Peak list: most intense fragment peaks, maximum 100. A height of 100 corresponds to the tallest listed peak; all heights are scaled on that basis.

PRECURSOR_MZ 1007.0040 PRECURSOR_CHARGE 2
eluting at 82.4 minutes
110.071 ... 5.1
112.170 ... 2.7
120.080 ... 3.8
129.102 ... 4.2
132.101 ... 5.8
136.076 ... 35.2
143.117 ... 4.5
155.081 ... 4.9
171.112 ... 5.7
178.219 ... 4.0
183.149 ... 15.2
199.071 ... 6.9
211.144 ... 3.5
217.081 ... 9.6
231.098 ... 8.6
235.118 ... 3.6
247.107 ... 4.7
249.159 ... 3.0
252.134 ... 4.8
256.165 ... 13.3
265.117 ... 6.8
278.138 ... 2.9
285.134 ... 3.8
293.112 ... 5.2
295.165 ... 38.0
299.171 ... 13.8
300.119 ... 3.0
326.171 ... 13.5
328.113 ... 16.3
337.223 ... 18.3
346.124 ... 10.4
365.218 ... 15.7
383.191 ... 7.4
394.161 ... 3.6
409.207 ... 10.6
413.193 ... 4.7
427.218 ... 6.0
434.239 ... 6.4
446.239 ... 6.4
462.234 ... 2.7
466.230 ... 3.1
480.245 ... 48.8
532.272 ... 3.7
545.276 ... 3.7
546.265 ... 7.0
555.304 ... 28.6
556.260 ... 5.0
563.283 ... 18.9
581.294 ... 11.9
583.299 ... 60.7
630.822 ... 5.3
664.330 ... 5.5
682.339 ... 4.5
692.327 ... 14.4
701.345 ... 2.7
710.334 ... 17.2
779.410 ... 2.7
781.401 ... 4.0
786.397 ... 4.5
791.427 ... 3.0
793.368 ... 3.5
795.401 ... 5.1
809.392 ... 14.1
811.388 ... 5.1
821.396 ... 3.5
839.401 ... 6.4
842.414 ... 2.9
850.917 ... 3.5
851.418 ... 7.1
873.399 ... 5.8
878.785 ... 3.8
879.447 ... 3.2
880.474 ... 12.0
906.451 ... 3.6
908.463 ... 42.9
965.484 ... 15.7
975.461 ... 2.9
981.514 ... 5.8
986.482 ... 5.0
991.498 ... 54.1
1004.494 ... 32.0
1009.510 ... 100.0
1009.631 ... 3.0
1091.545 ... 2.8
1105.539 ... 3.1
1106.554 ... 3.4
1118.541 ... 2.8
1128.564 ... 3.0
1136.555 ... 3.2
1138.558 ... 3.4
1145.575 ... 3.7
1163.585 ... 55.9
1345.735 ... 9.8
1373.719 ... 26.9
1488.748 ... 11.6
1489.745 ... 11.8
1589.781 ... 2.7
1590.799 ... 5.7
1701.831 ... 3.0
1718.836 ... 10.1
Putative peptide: AVQFHPEVTPGPIDTEYL
Probability: 99%
Not ruled out: -
PTMs: none | Formula: C93H137N21O29 | Error: +2.2 ppm | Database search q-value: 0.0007 | Protein match: Carbamoyl-phosphate synthase [ammonia], mitochondrial (CPS1, P31327) | Protein positions: 373-390 | Observed mass: 2011.993 Da | Order not shown by the fragments: A1-V2, P6-E7
Explained peaks: 132.101 y1 | 295.165 y2 | 1004.494 y9 | 1105.539 y10 | 171.112 b2 | 299.171 b3 | 446.239 b4 | 583.299 b5 | 809.392 b7 | 908.463 b8 | 1009.510 b9 | 1106.554 b10 | 1163.585 b11 | 630.822 b12++ | 1373.719 b13 | 1488.748 b14 | 1589.781 b15 | 795.401 b15++ | 1718.836 b16 | 986.482 y9-H2O | 991.498 b9-H2O | 545.276 b10-NH3++ | 1145.575 b11-H2O | 786.397 b15-H2O++ | 850.917 b16-H2O++ | 143.117 a2 | 555.304 a5 | 781.401 a7 | 981.514 a9 | 155.081 internal PG | 183.149 internal PI-CO | 199.071 internal DT-H2O | 211.144 internal PI | 217.081 internal DT | 231.098 internal TE | 235.118 internal HP | 252.134 internal PGP | 265.117 internal EY-CO | 285.134 internal FH | 293.112 internal EY | 326.171 internal PEV | 328.113 internal DTE-H2O | 346.124 internal DTE | 365.218 internal PGPI | 383.191 internal GPID | 394.161 internal TEY | 413.193 internal QFH | 427.218 internal PEVT | 480.245 internal PGPID | 556.260 internal PIDTE | 581.294 internal PEVTPG | 110.071 imm(H) | 120.080 imm(F) | 136.076 imm(Y) | 851.418 b16-H2O++ isotope | 1489.745 b14 isotope

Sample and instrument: The sample was taken from Homo sapiens. Recorded for this sample: extract: HLA-I bound peptides (immunoprecipitation). A protease was not used on the sample before the peptides were measured. Acquired on Orbitrap Fusion Lumos with HCD.